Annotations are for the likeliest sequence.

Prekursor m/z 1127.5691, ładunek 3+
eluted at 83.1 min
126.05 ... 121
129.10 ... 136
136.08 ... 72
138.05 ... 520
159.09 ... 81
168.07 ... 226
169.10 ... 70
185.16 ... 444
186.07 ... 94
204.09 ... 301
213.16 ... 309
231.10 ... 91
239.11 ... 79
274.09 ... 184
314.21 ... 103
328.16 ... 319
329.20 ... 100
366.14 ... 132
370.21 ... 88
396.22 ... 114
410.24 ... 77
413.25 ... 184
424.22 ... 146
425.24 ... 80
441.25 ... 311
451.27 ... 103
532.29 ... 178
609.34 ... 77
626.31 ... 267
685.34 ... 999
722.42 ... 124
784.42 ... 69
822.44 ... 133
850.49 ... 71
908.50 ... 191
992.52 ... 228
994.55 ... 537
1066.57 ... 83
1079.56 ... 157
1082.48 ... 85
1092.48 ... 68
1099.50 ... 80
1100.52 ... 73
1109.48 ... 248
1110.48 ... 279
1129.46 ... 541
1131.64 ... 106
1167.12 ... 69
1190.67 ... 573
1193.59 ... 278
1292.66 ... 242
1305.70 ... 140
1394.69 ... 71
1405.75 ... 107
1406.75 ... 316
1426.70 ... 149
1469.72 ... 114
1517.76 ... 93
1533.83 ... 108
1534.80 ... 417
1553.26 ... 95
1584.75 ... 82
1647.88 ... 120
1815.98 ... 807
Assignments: y4 at 532.29, y8 at 992.52, y9 at 1079.56, y10 at 1193.59, y11 at 1292.66, y12 at 1405.75, y18²⁺ at 1066.57, y26²⁺ at 1469.72, y28²⁺ at 1584.75, b2 at 213.16, b3 at 314.21, y1-H2O at 129.10, b4-H2O at 425.24, a2 at 185.16, Y immonium at 136.08
Potential peptides:
#1 VLTESGSEM(ox)VEAELKDIQIVNSPYSIHFTK - 90%
Modified residues: oxidation on M9 | Formula: C149H238N36O51S | Explained intensity: 20% | Protein's organism: Dicentrarchus labrax | Neutral mass: 3379.685 Da | Order taken from the database: V1-L2, S5-A12, E13-Q18, P23-I26, H27-K30

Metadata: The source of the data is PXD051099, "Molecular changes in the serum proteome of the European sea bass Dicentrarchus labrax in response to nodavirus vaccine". The sample material stems from Dicentrarchus labrax. Proteins were proteolysed with trypsin. What were the spectra measured on? Orbitrap Exploris 480.